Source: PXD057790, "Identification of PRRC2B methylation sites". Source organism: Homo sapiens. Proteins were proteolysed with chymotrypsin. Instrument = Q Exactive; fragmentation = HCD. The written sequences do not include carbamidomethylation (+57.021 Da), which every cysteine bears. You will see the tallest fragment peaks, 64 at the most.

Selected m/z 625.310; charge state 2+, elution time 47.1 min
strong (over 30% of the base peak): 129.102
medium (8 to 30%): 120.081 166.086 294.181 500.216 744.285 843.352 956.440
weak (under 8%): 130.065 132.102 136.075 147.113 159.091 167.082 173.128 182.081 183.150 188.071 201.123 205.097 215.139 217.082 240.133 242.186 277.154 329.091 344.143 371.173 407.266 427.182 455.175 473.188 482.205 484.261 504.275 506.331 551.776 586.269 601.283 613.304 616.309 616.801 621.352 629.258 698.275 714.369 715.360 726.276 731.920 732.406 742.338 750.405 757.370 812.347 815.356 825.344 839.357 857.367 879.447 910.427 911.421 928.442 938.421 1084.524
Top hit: (pyro)-QMKEEDVLKF
Posterior probability: 99%
Modifications: cyclisation to pyroglutamate on the N-terminus
Formula: C56H88N12O18S
Theoretical neutral mass: 1248.6060 Da
Bond coverage: 8 of 9
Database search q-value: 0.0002
Fragment assignments:
166.086,y(1)
294.181,y(2)
407.266,y(3)
506.331,y(4)
621.352,y(5)
750.405,y(6)
879.447,y(7)
504.275,y(8)²⁺
371.173,b(3)
500.216,b(4)
629.258,b(5)
744.285,b(6)
843.352,b(7)
956.440,b(8)
1084.524,b(9)
277.154,y(2)-NH3
482.205,b(4)-H2O
726.276,b(6)-H2O
825.344,b(7)-H2O
938.421,b(8)-H2O
815.356,a(7)
928.442,a(8)
616.309,p-H2O²⁺
616.801,p-NH3²⁺
242.186,int. LK
344.143,int. EDV
473.188,int. EEDV
120.081,Imm-F